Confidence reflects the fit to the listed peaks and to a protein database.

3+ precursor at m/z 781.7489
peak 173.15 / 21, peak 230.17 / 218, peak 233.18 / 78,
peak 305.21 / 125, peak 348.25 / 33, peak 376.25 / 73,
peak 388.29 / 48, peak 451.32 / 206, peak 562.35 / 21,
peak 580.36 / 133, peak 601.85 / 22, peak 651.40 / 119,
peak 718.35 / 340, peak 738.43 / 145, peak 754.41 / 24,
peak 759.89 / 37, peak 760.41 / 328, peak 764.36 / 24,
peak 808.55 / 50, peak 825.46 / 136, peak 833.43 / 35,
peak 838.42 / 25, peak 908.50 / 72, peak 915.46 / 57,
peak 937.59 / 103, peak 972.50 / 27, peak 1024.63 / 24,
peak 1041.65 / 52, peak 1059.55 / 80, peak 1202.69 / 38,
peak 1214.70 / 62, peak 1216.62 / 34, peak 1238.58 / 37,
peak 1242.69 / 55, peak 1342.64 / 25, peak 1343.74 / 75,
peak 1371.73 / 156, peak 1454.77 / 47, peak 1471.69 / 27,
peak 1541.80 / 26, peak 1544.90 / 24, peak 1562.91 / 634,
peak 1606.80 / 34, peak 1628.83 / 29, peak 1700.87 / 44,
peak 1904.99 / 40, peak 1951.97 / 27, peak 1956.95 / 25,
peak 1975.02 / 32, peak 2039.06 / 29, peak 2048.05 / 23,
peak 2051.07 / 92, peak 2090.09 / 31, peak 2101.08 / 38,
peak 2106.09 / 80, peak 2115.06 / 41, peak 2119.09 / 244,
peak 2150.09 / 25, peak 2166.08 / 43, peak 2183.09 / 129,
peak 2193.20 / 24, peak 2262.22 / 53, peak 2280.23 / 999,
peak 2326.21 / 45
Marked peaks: 760.41 -> precursor-CH4SO+++ | 451.32 -> y1 | 1371.73 -> b6 | 738.43 -> y4 | 825.46 -> y5 | 580.36 -> y2 | 305.21 -> cleaved tag | 651.40 -> y3 | 937.59 -> b3 | 1343.74 -> a6 | 376.25 -> b1 | 908.50 -> y6-CH4SO | 1214.70 -> a5 | 1242.69 -> b5 | 808.55 -> b2 | 1454.77 -> b7-CH4SO | 759.89 -> b7++ | 348.25 -> a1 | 1628.83 -> b9-CH4SO | 1471.69 -> y10-CH4SO | 972.50 -> y6 | 1541.80 -> b8-CH4SO | 1342.64 -> y9-CH4SO | 1024.63 -> b4 | 562.35 -> y2-H2O
Hits:
#1 (+304.21)-AK(+304.21)ESW(+31.99)EM(+15.99)SSAEK(+304.21) - 90%
Mods: a TMTpro tag on the N-terminus, a TMTpro tag on K2, dioxidation on W5, oxidation on M7 and a TMTpro tag on K12; Intensity explained: 35%; Bonds covered: 11 of 11; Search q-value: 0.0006

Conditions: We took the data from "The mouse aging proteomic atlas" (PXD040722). Sampled organism(s): Mus musculus. Sample details: strain: C57BL/6J; genotype: wild type; mixed in run: ages 6, 15, 24 and 30 months. The peptides come from proteins digested with trypsin. What were the spectra measured on? Orbitrap Fusion Lumos.